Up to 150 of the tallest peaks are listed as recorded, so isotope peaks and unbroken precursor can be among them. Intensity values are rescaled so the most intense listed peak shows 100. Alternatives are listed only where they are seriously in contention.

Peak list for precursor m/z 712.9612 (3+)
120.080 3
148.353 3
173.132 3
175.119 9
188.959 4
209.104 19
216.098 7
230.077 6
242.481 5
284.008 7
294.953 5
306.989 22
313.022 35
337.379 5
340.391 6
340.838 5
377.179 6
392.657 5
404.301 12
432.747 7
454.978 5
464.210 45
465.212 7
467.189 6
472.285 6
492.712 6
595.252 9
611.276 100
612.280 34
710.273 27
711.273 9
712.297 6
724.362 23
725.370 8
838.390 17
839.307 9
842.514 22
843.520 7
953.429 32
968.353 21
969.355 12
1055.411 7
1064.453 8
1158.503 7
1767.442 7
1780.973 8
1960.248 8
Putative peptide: AHEEQDEESQDNLFSSDR with an M+1 precursor (0.90)
Formula: C85H126N26O39; From protein: Kinesin-like protein KIF14 (KIF14, Q15058); Residues: 1284-1301; Organism: Homo sapiens; Precursor neutral mass: 2135.862 Da (M+1 peak); Residues the ladder does not order: A1-H2, S16-D17
Fragment matches:
611.276 → y5
464.210 → y4
612.280 → y5 13C
953.429 → y8
710.273 → b6
724.362 → y6
968.353 → b8
209.104 → b2
838.390 → y7
969.355 → b8 13C
595.252 → b5
839.307 → b7
711.273 → b6 13C
175.119 → y1
725.370 → y6 13C
1064.453 → y9-NH3
216.098 → SQ internal
465.212 → y4 13C
1055.411 → b9
377.179 → y3
467.189 → b4
230.077 → DN internal
120.080 → imm F

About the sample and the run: Taxonomy: Homo sapiens. Protein cleavage by trypsin. Dissociation method: HCD.